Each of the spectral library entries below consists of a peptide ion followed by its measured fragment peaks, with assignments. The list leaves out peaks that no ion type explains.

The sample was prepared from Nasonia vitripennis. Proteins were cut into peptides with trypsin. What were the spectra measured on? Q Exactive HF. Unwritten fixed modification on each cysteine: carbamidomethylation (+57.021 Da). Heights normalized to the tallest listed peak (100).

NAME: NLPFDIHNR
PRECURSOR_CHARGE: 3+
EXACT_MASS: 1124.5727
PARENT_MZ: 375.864
1. 86.097 100 (L/I immonium)
2. 87.056 8 (a1)
3. 88.040 10 (D immonium)
4. 110.071 9 (H immonium)
5. 120.081 33 (F immonium)
6. 175.119 24 (y1)
7. 200.139 88 (a2)
8. 213.613 4 (y3^2)
9. 217.133 22 (int(PF-CO))
10. 228.133 11 (b2)
11. 245.130 11 (int(PF))
12. 251.150 4 (int(IH))
13. 270.155 7 (y4^2)
14. 289.161 6 (y2)
15. 300.156 5 (y7^3)
16. 319.159 13 (y5-NH3^2)
17. 327.669 4 (y5^2)
18. 360.155 9 (int(PFD))
19. 401.203 13 (y6^2)
20. 409.189 9 (y3-NH3)
21. 426.218 14 (y3)
22. 449.728 13 (y7^2)
23. 522.275 20 (y4-NH3)
24. 539.303 14 (y4)
25. 654.329 26 (y5)
26. 801.398 19 (y6)
//
Confidence in the match: 0.99